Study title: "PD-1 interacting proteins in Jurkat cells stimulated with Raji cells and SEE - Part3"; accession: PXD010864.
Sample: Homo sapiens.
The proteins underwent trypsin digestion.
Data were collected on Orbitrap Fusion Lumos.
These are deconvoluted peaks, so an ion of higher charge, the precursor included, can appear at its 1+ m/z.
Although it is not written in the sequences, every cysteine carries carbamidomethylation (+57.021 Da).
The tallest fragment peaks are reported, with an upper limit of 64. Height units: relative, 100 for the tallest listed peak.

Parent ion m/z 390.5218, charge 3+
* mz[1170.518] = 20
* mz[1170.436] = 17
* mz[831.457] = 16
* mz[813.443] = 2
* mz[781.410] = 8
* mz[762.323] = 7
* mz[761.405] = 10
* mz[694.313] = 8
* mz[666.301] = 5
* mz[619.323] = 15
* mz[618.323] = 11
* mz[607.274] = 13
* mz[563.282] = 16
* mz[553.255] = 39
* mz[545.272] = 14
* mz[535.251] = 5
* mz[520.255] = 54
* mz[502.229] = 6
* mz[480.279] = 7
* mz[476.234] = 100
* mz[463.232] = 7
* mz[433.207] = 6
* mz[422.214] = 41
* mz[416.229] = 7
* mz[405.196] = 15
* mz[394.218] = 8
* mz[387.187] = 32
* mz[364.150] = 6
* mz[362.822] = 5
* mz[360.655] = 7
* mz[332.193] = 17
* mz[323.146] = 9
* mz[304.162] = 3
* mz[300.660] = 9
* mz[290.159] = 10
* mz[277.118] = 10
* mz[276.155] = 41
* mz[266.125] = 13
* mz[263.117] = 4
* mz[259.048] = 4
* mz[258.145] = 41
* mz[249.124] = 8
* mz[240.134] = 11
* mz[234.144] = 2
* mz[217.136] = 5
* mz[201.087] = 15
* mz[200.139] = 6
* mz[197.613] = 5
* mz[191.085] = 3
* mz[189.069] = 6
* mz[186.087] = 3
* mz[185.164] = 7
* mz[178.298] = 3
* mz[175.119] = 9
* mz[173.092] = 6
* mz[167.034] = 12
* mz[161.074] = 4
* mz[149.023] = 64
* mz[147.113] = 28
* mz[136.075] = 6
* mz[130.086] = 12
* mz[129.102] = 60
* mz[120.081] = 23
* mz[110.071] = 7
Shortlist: {"AKFESMAEEK": 0.99}
Mods: none
Calculated mass: 1168.5434 Da
Error: +0.1 ppm
Backbone bonds with an ion: 6 of 9
Measured neutral mass: 1168.544 Da
Stretches of unproven order: A1-K2, F3-S5
Matched peaks:
* mz[1170.518] = 20 ?
* mz[1170.436] = 17 ?
* mz[831.457] = 16 ?
* mz[813.443] = 2 ?
* mz[781.410] = 8 ?
* mz[762.323] = 7 ?
* mz[761.405] = 10 ?
* mz[694.313] = 8 b6
* mz[666.301] = 5 ?
* mz[619.323] = 15 ?
* mz[618.323] = 11 ?
* mz[607.274] = 13 y5
* mz[563.282] = 16 b5
* mz[553.255] = 39 ?
* mz[545.272] = 14 b5-H2O
* mz[535.251] = 5 ?
* mz[520.255] = 54 ?
* mz[502.229] = 6 ?
* mz[480.279] = 7 ?
* mz[476.234] = 100 y4
* mz[463.232] = 7 ?
* mz[433.207] = 6 ?
* mz[422.214] = 41 ?
* mz[416.229] = 7 ?
* mz[405.196] = 15 y3
* mz[394.218] = 8 ?
* mz[387.187] = 32 y3-H2O
* mz[364.150] = 6 internal-FES
* mz[362.822] = 5 ?
* mz[360.655] = 7 ?
* mz[332.193] = 17 ?
* mz[323.146] = 9 ?
* mz[304.162] = 3 ?
* mz[300.660] = 9 ?
* mz[290.159] = 10 ?
* mz[277.118] = 10 ?
* mz[276.155] = 41 y2
* mz[266.125] = 13 ?
* mz[263.117] = 4 ?
* mz[259.048] = 4 ?
* mz[258.145] = 41 y2-H2O
* mz[249.124] = 8 ?
* mz[240.134] = 11 ?
* mz[234.144] = 2 ?
* mz[217.136] = 5 ?
* mz[201.087] = 15 ?
* mz[200.139] = 6 b2
* mz[197.613] = 5 ?
* mz[191.085] = 3 ?
* mz[189.069] = 6 ?
* mz[186.087] = 3 ?
* mz[185.164] = 7 ?
* mz[178.298] = 3 ?
* mz[175.119] = 9 ?
* mz[173.092] = 6 ?
* mz[167.034] = 12 ?
* mz[161.074] = 4 ?
* mz[149.023] = 64 ?
* mz[147.113] = 28 y1
* mz[136.075] = 6 ?
* mz[130.086] = 12 y1-NH3
* mz[129.102] = 60 y1-H2O
* mz[120.081] = 23 imm F
* mz[110.071] = 7 ?